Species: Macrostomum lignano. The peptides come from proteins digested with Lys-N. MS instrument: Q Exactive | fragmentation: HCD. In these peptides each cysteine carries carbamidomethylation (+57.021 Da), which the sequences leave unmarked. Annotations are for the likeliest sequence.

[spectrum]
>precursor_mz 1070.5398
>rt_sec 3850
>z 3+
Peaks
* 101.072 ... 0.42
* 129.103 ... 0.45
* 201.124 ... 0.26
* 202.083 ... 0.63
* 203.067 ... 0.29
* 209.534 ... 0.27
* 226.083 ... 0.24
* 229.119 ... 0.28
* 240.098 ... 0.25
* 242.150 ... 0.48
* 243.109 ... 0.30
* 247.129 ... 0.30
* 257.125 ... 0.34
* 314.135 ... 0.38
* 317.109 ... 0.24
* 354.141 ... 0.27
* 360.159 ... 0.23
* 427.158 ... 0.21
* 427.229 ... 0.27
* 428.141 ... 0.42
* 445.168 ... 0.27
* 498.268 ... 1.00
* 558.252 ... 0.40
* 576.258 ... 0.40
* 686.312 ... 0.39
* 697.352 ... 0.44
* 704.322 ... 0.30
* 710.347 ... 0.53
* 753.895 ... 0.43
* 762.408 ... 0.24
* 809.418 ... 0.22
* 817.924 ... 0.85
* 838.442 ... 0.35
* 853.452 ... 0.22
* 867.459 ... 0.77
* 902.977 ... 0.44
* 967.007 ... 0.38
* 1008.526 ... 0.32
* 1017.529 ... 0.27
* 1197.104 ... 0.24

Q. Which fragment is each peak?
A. 247.129 is y2 +DL, 576.258 is y5 +QNS, 704.322 is y6 +Q, 427.229 is b5, 498.268 is b6 +A, 710.347 is b8 +PD, 838.442 is b9 +K, 697.352 is b14^2, 753.895 is b15^2 +L, 817.924 is b16^2 +Q, 867.459 is b17^2 +V, 902.977 is b18^2 +A, 967.007 is b19^2 +Q, 1017.529 is b20^2 +T, 1197.104 is b23^2 +LMD, 229.119 is y2-H2O, 558.252 is y5-H2O, 686.312 is y6-H2O, 809.418 is b16-NH3^2, 1008.526 is b20-H2O^2, 202.083 is internal-NS, 203.067 is internal-SD, 242.150 is internal-LQ, 243.109 is internal-QN, 257.125 is internal-QQ, 314.135 is internal-PTD, 317.109 is internal-NSD, 360.159 is internal-LMD, 445.168 is internal-QNSD, 101.072 is imm. Q

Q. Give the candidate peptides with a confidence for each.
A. KGPGSAPDKPTDLELQVAQTLMDLQQNSDL, probability 99%

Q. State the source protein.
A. 40S ribosomal protein S7 (BOX15_Mlig026494g2, A0A267H1R3), residues 27 to 56; it is shared, with other genes numbering 3.